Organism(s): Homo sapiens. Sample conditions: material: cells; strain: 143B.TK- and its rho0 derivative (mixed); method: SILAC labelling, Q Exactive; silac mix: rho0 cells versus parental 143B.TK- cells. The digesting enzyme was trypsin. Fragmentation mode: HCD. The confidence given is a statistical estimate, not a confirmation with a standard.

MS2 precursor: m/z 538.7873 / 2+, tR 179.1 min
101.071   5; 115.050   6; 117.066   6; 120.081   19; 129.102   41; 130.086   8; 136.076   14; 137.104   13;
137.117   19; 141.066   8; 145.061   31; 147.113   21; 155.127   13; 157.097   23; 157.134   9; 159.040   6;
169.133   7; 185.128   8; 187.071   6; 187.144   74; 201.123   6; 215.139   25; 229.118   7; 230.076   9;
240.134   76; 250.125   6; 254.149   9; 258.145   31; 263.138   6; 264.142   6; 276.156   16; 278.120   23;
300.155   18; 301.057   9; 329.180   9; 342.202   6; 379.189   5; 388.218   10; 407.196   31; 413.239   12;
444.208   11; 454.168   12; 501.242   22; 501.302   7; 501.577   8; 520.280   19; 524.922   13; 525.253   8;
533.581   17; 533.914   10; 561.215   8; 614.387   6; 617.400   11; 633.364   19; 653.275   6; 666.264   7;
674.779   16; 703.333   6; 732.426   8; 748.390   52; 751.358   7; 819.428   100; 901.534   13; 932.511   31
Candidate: [Carbamyl]-TLADIIMEK
Posterior probability: 99%
Could also be: -
PTMs: carbamylation on the N-terminus; Chemical formula: C46H81N11O16S; Calculated monoisotopic mass: 1075.5583 Da; Mass error: +1.6 ppm; Intensity explained: 53%; Bond coverage: 8 of 8; Source protein: Bystin (BYSL, Q13895); Location: 146-154; Precursor neutral mass: 1075.560 Da
Matched peaks: [(147.11, "y1"), (276.16, "y2"), (407.20, "y3"), (520.28, "y4"), (633.36, "y5"), (748.39, "y6"), (819.43, "y7"), (932.51, "y8"), (145.06, "b1"), (258.15, "b2"), (329.18, "b3"), (444.21, "b4"), (129.10, "y1-H2O"), (130.09, "y1-NH3"), (240.13, "b2-H2O"), (117.07, "a1"), (157.13, "int LA-CO"), (185.13, "int LA"), (187.07, "int AD"), (201.12, "int DI-CO"), (229.12, "int DI"), (300.16, "int LAD"), (342.20, "int DII"), (413.24, "int LADI")]